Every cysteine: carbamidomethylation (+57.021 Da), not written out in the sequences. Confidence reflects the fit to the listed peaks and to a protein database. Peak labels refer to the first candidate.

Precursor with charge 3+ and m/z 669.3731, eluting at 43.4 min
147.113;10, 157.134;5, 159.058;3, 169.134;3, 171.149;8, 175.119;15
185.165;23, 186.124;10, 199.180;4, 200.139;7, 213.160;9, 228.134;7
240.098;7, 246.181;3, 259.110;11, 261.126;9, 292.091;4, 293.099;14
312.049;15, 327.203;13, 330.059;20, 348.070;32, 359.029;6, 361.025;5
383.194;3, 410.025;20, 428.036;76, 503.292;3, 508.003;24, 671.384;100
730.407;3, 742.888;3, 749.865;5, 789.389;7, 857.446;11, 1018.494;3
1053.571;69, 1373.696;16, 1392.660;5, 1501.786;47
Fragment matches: 175.119 is y1; 503.292 is y4; 671.384 is y6; 857.446 is y8; 1053.571 is y10; 213.160 is b2; 327.203 is b3; 185.165 is a2; 383.194 is internal PVAD
First choice: LVNLEQAGKPVADPASLQR, probability 90%
PTMs: none; Formula: C87H148N26O28; Calculated monoisotopic mass: 2005.0956 Da; Residues whose order the peaks leave open: L1-V2, L4-K9, P10-V11, A12-D13, P14-A15, S16-Q18

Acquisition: Runs appear to be phosphoproteomic analyses (HAMMOC phosphopeptide enrichment) of Klebsiella pneumoniae and a magA-related sample. The peptides come from proteins digested with trypsin.